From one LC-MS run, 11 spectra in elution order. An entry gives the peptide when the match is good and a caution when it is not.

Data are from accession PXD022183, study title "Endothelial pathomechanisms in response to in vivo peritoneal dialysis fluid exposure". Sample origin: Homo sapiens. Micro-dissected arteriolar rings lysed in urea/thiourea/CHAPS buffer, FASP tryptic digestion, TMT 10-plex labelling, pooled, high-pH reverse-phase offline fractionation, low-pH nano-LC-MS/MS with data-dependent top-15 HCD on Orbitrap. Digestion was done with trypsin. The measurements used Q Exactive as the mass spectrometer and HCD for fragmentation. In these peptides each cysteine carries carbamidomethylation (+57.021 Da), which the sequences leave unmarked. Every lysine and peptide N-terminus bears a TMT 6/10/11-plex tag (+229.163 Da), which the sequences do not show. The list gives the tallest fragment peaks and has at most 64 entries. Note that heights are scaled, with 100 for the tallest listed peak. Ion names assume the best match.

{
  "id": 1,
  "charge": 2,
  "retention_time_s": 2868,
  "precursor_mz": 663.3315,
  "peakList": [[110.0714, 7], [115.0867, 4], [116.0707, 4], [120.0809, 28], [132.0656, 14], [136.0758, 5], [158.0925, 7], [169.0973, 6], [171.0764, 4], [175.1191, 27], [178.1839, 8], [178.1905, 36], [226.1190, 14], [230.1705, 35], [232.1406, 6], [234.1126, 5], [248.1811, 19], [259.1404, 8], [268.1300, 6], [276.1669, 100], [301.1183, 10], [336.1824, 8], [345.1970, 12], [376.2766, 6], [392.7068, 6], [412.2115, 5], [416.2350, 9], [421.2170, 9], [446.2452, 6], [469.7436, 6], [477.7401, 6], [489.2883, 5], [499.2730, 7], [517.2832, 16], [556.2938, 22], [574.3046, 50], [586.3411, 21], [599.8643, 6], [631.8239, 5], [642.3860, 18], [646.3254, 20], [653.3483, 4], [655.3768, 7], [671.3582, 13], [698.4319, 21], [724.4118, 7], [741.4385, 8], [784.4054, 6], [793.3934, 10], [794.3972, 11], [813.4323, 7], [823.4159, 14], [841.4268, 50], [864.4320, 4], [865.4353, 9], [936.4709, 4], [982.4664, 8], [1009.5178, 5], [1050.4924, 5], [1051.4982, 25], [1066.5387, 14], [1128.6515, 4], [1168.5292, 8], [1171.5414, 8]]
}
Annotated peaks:
175.1191: y1
276.1669: y2
345.1970: b1
446.2452: b2
517.2832: b3
646.3254: b4
793.3934: b5
864.4320: b6
1050.4924: b8
158.0925: y1-NH3
259.1404: y2-NH3
499.2730: b3-H2O
489.2883: a3
120.0809: immonium F
230.1705: intact tag
Putative IDs: {"DTAEFAAN[Deamidated]TR": "high"}
Theoretical neutral mass: 1324.6462 Da; Bonds covered: 8 of 9; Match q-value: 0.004; Measured neutral mass: 1324.648 Da; Residues the ladder does not order: A7-N8

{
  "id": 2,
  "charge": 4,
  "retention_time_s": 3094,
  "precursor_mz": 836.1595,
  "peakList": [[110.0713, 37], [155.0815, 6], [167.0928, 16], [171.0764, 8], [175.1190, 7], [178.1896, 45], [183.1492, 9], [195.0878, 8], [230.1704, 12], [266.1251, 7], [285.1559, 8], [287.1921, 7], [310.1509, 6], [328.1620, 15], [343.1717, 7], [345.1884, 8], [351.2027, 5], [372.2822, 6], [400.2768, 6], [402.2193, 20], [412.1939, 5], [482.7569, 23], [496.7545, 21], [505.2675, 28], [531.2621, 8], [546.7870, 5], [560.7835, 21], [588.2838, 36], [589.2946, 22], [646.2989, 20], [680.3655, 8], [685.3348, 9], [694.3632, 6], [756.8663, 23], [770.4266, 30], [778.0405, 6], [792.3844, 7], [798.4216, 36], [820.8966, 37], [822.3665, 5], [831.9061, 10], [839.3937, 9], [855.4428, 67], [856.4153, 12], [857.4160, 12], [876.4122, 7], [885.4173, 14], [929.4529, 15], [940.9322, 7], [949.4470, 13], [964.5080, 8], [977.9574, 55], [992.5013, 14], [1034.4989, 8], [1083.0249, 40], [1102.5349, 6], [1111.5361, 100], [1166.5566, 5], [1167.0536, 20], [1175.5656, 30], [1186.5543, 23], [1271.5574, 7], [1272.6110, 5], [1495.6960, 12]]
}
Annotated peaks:
175.1190: y1
345.1884: y3
646.2989: y6
929.4529: y9
1186.5543: y12
756.8663: y15(2+)
792.3844: y16(2+)
820.8966: y17(2+)
885.4173: y18(2+)
949.4470: y19(2+)
977.9574: y20(2+)
1034.4989: y21(2+)
1083.0249: y22(2+)
1111.5361: y23(2+)
1175.5656: y24(2+)
1272.6110: y26(2+)
287.1921: b1
402.2193: b2
531.2621: b3
588.2838: b4
685.3348: b5
798.4216: b6
855.4428: b7
992.5013: b8
496.7545: b8(2+)
560.7835: b9(2+)
589.2946: b10(2+)
694.3632: b12(2+)
328.1620: y3-NH3
1495.6960: y15-NH3
876.4122: y18-H2O(2+)
940.9322: y19-NH3(2+)
1166.5566: y24-H2O(2+)
1167.0536: y24-NH3(2+)
770.4266: a6
964.5080: a8
831.9061: parent-NH3(4+)
155.0815: GP internal
167.0928: GH-CO internal
171.0764: P[Oxidation]G internal
195.0878: GH internal
266.1251: HQ internal
110.0713: immonium H
230.1704: intact tag
Putative IDs: {"GDEGPIGHQGPIGQEGAP[Oxidation]GRP[Oxidation]GSP[Oxidation]GLP[Oxidation]GMP[Oxidation]GR": "medium", "GDEGPIGHQGPIGQEGAP[Oxidation]GRP[Oxidation]GSP[Oxidation]GLPGM[Oxidation]P[Oxidation]GR": "very low"}
Same sequence; the site is what is uncertain.
Measured neutral mass: 3340.609 Da

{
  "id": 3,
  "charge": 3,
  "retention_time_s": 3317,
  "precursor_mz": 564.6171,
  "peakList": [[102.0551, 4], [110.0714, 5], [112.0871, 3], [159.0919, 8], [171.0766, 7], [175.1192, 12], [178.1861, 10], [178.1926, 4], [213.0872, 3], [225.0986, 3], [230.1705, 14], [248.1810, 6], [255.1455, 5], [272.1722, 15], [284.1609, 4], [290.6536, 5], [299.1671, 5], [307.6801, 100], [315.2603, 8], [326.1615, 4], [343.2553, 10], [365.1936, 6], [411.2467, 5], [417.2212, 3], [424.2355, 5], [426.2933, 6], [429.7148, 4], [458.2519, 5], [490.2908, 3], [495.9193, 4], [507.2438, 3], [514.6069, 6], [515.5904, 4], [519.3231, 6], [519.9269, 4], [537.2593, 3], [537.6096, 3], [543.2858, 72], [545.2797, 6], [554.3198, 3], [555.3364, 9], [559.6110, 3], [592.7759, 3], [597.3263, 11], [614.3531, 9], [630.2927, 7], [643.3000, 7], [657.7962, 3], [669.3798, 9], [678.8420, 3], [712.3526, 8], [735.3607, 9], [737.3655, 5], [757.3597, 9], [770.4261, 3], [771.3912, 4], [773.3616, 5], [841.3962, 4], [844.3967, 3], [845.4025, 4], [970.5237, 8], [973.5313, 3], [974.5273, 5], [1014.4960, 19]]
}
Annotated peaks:
175.1192: y1
272.1722: y2
614.3531: y4
307.6801: y4(2+)
365.1936: y5(2+)
429.7148: y6(2+)
537.2593: y8(2+)
343.2553: b1
490.2908: b2
255.1455: y2-NH3
411.2467: y3-NH3
597.3263: y4-NH3
299.1671: y4-NH3(2+)
712.3526: y5-NH3
841.3962: y6-NH3
592.7759: y9-H2O(2+)
426.2933: b2-CH4SO
555.3364: b3-CH4SO
669.3798: b4-CH4SO
770.4261: b5-CH4SO
1014.4960: b7-CH4SO
315.2603: a1
543.2858: parent-CH4SO(3+)
102.0551: immonium E
112.0871: immonium R-NH3
159.0919: immonium W
230.1705: intact tag
Putative IDs: {"LM[Oxidation]ENTEDWRPR": "high"}
Theoretical neutral mass: 1690.8300 Da; Bonds covered: 8 of 10; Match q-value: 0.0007; Measured neutral mass: 1690.829 Da; Residues the ladder does not order: N4-T5, W8-R9

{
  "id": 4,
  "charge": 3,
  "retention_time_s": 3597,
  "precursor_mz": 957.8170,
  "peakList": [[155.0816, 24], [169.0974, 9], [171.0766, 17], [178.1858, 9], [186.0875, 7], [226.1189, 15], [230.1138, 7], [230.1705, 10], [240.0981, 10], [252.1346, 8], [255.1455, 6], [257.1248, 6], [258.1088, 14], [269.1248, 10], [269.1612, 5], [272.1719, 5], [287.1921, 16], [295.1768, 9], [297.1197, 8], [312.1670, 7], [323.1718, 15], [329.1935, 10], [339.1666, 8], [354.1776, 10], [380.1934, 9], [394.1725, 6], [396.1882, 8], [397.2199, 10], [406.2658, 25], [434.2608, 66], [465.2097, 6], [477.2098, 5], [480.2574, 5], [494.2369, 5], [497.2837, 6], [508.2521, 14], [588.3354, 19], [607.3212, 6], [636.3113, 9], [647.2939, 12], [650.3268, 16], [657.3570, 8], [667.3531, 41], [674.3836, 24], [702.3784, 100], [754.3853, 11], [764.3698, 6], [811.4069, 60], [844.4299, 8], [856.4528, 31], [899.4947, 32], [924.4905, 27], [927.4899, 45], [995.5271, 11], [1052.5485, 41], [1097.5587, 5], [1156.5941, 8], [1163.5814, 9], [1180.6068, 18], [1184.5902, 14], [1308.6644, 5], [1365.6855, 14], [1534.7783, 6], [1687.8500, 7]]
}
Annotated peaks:
272.1719: y2
329.1935: y3
497.2837: y5
667.3531: y7
754.3853: y8
811.4069: y9
924.4905: y10
995.5271: y11
1052.5485: y12
1180.6068: y13
1308.6644: y14
1365.6855: y15
1687.8500: y19
844.4299: y19(2+)
287.1921: b1
434.2608: b2
588.3354: b4
702.3784: b5
856.4528: b7
927.4899: b8
1097.5587: b10
1184.5902: b11
255.1455: y2-NH3
312.1670: y3-NH3
480.2574: y5-NH3
650.3268: y7-NH3
1163.5814: y13-NH3
406.2658: a2
674.3836: a5
899.4947: a8
1156.5941: a11
155.0816: PG internal
169.0974: PA internal
171.0766: P[Oxidation]G internal
186.0875: GQ internal
226.1189: PGA internal
240.0981: P[Oxidation]GS-H2O internal
252.1346: PGP internal
257.1248: QQ internal
258.1088: P[Oxidation]GS internal
269.1248: PGN internal
323.1718: PGPA internal
339.1666: PGAP[Oxidation] internal
354.1776: PAGQ internal
380.1934: PGPAG internal
396.1882: PGAP[Oxidation]G internal
494.2369: PGNPGA internal
508.2521: PGPAGQ internal
230.1705: intact tag
Putative IDs: {"GFPGNPGAP[Oxidation]GSPGPAGQQGAIGSP[Oxidation]GPAGPR": "medium"}
Measured neutral mass: 2870.429 Da

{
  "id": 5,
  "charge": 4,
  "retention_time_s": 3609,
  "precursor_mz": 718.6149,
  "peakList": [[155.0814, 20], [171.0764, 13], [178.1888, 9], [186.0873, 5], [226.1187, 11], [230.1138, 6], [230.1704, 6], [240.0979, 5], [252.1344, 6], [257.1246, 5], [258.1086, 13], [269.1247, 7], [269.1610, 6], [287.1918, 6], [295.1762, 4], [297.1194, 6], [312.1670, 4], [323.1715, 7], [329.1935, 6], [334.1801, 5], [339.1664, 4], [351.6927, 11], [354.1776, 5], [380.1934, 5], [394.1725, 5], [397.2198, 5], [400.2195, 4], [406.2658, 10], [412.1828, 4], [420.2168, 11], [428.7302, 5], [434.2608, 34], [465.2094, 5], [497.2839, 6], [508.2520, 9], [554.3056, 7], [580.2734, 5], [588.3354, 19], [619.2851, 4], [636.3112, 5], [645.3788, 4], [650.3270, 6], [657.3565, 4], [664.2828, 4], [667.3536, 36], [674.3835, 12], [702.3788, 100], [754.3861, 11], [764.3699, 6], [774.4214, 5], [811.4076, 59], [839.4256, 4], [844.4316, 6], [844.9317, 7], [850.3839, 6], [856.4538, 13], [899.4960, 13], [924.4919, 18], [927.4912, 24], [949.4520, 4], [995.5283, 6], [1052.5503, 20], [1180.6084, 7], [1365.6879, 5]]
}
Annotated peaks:
329.1935: y3
497.2839: y5
554.3056: y6
667.3536: y7
334.1801: y7(2+)
754.3861: y8
811.4076: y9
924.4919: y10
995.5283: y11
1052.5503: y12
1180.6084: y13
1365.6879: y15
844.4316: y19(2+)
287.1918: b1
434.2608: b2
588.3354: b4
702.3788: b5
856.4538: b7
927.4912: b8
312.1670: y3-NH3
650.3270: y7-NH3
839.4256: b7-NH3
406.2658: a2
674.3835: a5
899.4960: a8
155.0814: PG internal
171.0764: P[Oxidation]G internal
186.0873: GQ internal
226.1187: PGA internal
240.0979: P[Oxidation]GS-H2O internal
252.1344: PGP internal
257.1246: QQ internal
258.1086: P[Oxidation]GS internal
269.1247: PGN internal
323.1715: PGPA internal
339.1664: PGAP[Oxidation] internal
354.1776: PAGQ internal
380.1934: PGPAG internal
412.1828: P[Oxidation]GSPG internal
508.2520: PGPAGQ internal
230.1704: intact tag
844.9317: y19(2+) iso1
Putative IDs: {"GFPGNPGAP[Oxidation]GSPGPAGQQGAIGSP[Oxidation]GPAGPR": "low", "GFPGNPGAPGSP[Oxidation]GPAGQQGAIGSP[Oxidation]GPAGPR": "very low"}
Same sequence; the site is what is uncertain.
Measured neutral mass: 2870.430 Da

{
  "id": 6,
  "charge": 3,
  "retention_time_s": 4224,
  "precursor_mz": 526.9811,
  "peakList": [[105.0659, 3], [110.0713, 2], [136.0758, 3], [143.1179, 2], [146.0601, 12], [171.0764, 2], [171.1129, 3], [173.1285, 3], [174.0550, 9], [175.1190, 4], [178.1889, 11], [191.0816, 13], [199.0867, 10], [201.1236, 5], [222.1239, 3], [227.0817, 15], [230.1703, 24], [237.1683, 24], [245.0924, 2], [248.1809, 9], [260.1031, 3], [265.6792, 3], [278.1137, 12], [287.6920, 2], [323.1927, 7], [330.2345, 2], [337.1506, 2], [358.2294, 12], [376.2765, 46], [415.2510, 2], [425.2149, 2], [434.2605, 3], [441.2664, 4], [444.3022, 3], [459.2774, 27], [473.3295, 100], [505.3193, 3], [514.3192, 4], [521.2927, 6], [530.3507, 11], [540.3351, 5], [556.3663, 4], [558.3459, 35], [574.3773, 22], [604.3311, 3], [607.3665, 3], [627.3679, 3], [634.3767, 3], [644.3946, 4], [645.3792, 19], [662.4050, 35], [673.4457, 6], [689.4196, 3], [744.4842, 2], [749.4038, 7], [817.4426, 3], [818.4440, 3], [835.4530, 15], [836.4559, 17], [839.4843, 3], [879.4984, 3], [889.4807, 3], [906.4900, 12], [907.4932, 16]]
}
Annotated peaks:
376.2765: y1
473.3295: y2
237.1683: y2(2+)
574.3773: y3
287.6920: y3(2+)
673.4457: y4
744.4842: y5
358.2294: b1
459.2774: b2
558.3459: b3
645.3792: b4
835.4530: b5
906.4900: b6
556.3663: y3-H2O
441.2664: b2-H2O
540.3351: b3-H2O
627.3679: b4-H2O
817.4426: b5-H2O
330.2345: a1
530.3507: a3
143.1179: AV-CO internal
171.1129: AV internal
173.1285: TV-CO internal
201.1236: TV internal
260.1031: SW[Trp->Kynurenin]-H2O internal
278.1137: SW[Trp->Kynurenin] internal
230.1703: intact tag
Putative IDs: {"QTVSW[Trp->Kynurenin]AVTPK": "fairly high"}
Theoretical neutral mass: 1577.9183 Da; Bonds covered: 9 of 9; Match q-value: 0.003; Measured neutral mass: 1577.921 Da; Residues the ladder does not order: none

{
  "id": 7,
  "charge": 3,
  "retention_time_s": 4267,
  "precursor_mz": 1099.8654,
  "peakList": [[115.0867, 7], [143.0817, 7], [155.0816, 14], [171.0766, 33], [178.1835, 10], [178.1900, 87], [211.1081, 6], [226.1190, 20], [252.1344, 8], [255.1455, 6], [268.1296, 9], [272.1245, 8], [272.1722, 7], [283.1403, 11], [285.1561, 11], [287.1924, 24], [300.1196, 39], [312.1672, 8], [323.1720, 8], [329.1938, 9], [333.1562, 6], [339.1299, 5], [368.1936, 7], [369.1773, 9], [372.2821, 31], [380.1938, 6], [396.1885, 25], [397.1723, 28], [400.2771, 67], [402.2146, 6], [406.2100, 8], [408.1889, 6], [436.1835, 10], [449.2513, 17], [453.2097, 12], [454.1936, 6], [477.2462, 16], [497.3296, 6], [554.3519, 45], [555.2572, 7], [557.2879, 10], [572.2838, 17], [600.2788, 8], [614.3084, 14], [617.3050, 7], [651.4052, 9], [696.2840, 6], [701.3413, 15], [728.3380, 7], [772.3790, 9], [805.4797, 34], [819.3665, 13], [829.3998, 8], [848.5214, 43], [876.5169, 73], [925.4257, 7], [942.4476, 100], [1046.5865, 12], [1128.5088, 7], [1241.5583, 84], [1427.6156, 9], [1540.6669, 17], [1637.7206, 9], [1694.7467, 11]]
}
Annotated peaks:
272.1722: y2
329.1938: y3
557.2879: y5
614.3084: y6
701.3413: y7
772.3790: y8
829.3998: y9
942.4476: y10
1128.5088: y12
1241.5583: y13
1427.6156: y15
1540.6669: y16
1637.7206: y17
819.3665: y17(2+)
1694.7467: y18
287.1924: b1
400.2771: b2
497.3296: b3
554.3519: b4
651.4052: b5
805.4797: b7
876.5169: b8
1046.5865: b10
255.1455: y2-NH3
312.1672: y3-NH3
925.4257: y10-NH3
372.2821: a2
848.5214: a8
143.0817: P[Oxidation]G-CO internal
155.0816: PG internal
171.0766: P[Oxidation]G internal
211.1081: PP[Oxidation] internal
226.1190: PQ internal
252.1344: PGP internal
268.1296: P[Oxidation]GP internal
283.1403: GPQ internal
300.1196: P[Oxidation]GE internal
323.1720: PPGA internal
333.1562: QGF internal
396.1885: P[Oxidation]GPQ internal
397.1723: PP[Oxidation]GE internal
406.2100: PGPPG internal
453.2097: P[Oxidation]GPQG internal
477.2462: PGPPGA internal
600.2788: P[Oxidation]GPQGF internal
Putative IDs: {"GLPGPPGAP[Oxidation]GPQGFQGPP[Oxidation]GEP[Oxidation]GEP[Oxidation]GASGPMGPR": "medium"}
Measured neutral mass: 3296.574 Da

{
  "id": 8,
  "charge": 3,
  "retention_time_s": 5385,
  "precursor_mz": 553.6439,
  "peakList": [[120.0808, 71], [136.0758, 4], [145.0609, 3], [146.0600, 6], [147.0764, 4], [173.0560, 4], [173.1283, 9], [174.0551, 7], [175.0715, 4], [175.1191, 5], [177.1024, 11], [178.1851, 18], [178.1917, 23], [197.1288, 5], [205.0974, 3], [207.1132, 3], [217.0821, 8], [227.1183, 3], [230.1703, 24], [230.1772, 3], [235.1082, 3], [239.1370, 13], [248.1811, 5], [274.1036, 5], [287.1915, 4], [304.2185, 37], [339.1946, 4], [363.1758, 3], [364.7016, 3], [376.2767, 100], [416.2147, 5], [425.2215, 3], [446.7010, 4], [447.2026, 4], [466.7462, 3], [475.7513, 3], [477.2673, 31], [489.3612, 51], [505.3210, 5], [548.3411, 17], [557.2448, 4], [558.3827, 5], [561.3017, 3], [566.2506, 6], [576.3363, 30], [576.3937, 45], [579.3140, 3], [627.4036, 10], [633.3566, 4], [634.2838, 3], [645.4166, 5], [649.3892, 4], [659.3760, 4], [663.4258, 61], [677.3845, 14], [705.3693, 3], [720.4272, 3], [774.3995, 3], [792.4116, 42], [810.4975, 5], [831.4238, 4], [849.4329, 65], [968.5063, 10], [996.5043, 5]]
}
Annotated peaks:
376.2767: y1
489.3612: y2
576.3937: y3
663.4258: y4
810.4975: y5
287.1915: b1
477.2673: b2
576.3363: b3
677.3845: b4
792.4116: b5
849.4329: b6
996.5043: b7
558.3827: y3-H2O
645.4166: y4-H2O
659.3760: b4-H2O
774.3995: b5-H2O
831.4238: b6-H2O
548.3411: a3
649.3892: a4
968.5063: a7
145.0609: DG-CO internal
147.0764: SS-CO internal
173.0560: DG internal
175.0715: SS internal
177.1024: GF-CO internal
205.0974: GF internal
207.1132: FS-CO internal
217.0821: TD internal
235.1082: FS internal
274.1036: TDG internal
120.0808: immonium F
230.1703: intact tag
Putative IDs: {"GW[Trp->Kynurenin]VTDGFSSLK": "fairly high"}
Theoretical neutral mass: 1657.9081 Da; Bonds covered: 10 of 10; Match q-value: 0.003; Measured neutral mass: 1657.910 Da; Residues the ladder does not order: none

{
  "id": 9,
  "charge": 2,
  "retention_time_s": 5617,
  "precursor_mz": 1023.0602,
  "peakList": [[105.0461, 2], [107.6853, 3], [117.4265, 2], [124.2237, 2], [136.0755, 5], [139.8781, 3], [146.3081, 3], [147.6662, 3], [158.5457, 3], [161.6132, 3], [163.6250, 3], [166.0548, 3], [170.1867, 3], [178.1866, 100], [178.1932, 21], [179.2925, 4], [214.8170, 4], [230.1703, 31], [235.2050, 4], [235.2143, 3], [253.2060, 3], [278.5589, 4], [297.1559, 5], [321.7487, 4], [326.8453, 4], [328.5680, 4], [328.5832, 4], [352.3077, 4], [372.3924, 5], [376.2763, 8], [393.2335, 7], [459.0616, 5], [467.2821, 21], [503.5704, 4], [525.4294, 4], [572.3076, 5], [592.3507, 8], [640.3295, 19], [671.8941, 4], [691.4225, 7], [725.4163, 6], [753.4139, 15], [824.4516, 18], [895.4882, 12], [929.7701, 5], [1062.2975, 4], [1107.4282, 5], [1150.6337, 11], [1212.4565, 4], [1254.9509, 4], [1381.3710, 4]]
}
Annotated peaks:
376.2763: y1
592.3507: y3
691.4225: y4
1150.6337: y8
393.2335: b1
640.3295: b3
753.4139: b4
824.4516: b5
895.4882: b6
725.4163: a4
297.1559: APQ internal
136.0755: immonium Y
230.1703: intact tag
Putative IDs: {"YGW[Trp->Kynurenin]LAAPQAYVSEK": "fairly high"}
Theoretical neutral mass: 2044.1035 Da; Bonds covered: 8 of 13; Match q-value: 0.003; Measured neutral mass: 2044.106 Da; Residues the ladder does not order: G2-W3, P7-Y10, S12-E13

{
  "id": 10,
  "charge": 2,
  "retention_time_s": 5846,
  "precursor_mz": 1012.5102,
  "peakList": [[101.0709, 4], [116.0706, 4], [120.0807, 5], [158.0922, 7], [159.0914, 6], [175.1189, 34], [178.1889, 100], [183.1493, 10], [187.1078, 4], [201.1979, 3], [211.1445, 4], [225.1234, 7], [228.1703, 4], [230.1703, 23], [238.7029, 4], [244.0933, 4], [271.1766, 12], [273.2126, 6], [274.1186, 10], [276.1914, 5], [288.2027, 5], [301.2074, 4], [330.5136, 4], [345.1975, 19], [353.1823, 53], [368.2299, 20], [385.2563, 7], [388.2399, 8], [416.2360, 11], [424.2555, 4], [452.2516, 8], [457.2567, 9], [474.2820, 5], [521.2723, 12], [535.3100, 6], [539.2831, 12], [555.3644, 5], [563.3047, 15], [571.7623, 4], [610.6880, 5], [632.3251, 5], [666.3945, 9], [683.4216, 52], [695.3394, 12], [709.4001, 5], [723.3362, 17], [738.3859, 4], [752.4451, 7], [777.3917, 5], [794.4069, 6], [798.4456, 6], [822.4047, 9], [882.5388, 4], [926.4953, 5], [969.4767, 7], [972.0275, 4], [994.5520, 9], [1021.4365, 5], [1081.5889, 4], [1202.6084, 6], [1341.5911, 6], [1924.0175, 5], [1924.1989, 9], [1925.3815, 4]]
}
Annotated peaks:
175.1189: y1
288.2027: y2
385.2563: y3
555.3644: y5
683.4216: y6
798.4456: y7
926.4953: y8
1202.6084: y10
345.1975: b1
416.2360: b2
563.3047: b3
723.3362: b4
822.4047: b5
969.4767: b6
1341.5911: b9
158.0922: y1-NH3
271.1766: y2-NH3
368.2299: y3-NH3
666.3945: y6-NH3
388.2399: a2
535.3100: a3
695.3394: a4
794.4069: a5
183.1493: LP-CO internal
211.1445: LP internal
244.0933: QN[Deamidated] internal
101.0709: immonium Q
120.0807: immonium F
230.1703: intact tag
Putative IDs: {"DAFCVFEQN[Deamidated]QGLPLR": "high"}
Theoretical neutral mass: 2023.0036 Da; Bonds covered: 13 of 14; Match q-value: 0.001; Measured neutral mass: 2023.006 Da; Residues the ladder does not order: G11-L12

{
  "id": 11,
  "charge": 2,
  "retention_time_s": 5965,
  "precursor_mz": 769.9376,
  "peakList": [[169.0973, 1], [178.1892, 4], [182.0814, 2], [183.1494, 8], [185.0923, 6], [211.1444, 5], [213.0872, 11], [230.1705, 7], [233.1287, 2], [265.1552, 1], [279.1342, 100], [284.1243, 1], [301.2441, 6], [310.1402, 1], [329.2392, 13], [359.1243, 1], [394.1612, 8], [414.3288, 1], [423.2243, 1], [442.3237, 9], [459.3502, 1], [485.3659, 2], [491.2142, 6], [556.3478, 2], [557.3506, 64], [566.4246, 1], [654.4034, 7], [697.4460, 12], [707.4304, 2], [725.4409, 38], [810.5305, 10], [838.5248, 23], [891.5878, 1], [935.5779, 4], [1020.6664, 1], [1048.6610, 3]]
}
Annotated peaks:
182.0814: y1
279.1342: y2
394.1612: y3
491.2142: y4
329.2392: b1
442.3237: b2
557.3506: b3
654.4034: b4
725.4409: b5
838.5248: b6
935.5779: b7
1048.6610: b8
707.4304: b5-H2O
301.2441: a1
414.3288: a2
697.4460: a5
810.5305: a6
1020.6664: a8
169.0973: PA internal
183.1494: IP-CO internal
185.0923: DP-CO internal
211.1444: IP internal
213.0872: DP internal
284.1243: DPA internal
310.1402: PDP internal
423.2243: PIPD internal
230.1705: intact tag
Putative IDs: {"VLDPAIPIPDPY": "high"}
Theoretical neutral mass: 1537.8595 Da; Bonds covered: 11 of 11; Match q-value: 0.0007; Measured neutral mass: 1537.861 Da; Residues the ladder does not order: none